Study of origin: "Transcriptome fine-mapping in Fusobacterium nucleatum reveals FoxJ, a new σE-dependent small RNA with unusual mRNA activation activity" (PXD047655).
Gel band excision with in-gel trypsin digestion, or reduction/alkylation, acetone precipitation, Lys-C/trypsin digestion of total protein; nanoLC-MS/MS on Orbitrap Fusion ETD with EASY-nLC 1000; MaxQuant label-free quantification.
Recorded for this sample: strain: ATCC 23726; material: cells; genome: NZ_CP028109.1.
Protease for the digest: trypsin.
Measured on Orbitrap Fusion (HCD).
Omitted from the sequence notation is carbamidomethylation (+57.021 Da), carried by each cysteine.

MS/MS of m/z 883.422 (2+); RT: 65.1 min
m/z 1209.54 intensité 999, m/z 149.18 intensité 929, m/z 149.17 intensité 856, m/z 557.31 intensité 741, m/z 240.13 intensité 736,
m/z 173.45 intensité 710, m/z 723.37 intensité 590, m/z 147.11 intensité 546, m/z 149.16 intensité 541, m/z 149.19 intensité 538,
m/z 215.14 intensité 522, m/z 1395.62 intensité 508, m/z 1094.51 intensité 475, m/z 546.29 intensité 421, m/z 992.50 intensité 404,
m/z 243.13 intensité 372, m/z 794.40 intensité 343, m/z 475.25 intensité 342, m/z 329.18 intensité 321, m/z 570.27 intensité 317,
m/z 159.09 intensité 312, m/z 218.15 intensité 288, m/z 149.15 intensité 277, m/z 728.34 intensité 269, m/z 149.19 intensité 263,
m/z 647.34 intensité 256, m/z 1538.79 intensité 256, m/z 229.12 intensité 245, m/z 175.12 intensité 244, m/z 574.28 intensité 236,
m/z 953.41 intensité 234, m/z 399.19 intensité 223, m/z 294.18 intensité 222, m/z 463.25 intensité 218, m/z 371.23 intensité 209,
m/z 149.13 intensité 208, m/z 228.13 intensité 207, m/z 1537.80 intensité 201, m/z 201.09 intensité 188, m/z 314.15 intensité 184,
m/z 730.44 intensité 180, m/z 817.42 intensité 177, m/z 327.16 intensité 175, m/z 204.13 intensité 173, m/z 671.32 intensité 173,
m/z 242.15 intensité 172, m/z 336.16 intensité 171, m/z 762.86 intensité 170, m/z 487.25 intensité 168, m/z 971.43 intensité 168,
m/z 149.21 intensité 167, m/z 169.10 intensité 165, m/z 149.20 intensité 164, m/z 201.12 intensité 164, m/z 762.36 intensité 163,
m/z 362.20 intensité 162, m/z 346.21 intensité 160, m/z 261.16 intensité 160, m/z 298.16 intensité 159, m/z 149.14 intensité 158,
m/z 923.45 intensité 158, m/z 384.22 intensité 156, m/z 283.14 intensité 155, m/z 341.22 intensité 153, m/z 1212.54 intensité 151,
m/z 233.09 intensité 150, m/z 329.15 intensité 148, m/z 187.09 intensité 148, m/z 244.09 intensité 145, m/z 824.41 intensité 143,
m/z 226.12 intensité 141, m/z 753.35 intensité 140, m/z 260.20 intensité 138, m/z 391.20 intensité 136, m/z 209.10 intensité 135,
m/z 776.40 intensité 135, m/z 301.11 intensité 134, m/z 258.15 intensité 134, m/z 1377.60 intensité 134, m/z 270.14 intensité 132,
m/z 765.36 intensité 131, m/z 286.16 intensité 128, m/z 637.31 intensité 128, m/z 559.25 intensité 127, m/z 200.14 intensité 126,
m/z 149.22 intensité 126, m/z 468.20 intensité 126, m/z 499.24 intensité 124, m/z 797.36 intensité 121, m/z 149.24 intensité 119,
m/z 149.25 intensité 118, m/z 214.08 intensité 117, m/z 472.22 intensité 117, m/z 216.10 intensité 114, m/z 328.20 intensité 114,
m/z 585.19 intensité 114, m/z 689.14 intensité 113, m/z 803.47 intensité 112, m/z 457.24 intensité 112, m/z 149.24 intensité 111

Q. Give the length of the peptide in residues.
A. It contains 15 residues.

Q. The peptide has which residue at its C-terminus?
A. Lysine, symbol K.

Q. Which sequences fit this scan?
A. LEKWN(+0.98)GNEFTAEQAK - very high, 98%

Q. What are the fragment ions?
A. 1209.54 (y11+) | 557.31 (b4+) | 147.11 (y1+) | 215.14 (a2+) | 1395.62 (y12+) | 1094.51 (y10+) | 546.29 (y5+) | 243.13 (b2+) | 794.40 (y7+) | 475.25 (y4+) | 329.18 (y3-NH3+) | 159.09 (imm W) | 218.15 (y2+) | 647.34 (y6+) | 371.23 (b3+) | 762.86 (y13++ 13C) | 201.12 (y2-NH3+) | 762.36 (y13++) | 346.21 (y3+) | 923.45 (y8+) | 329.15 (internal AEQ) | 753.35 (y13-H2O++) | 776.40 (y7-H2O+) | 301.11 (internal GNE) | 1377.60 (y12-H2O+) | 559.25 (internal EKWN(+0.98)) | 200.14 (y2-H2O+) | 328.20 (y3-H2O+) | 457.24 (y4-H2O+)

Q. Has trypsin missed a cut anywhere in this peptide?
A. The chain stayed uncut after K3, which makes 1.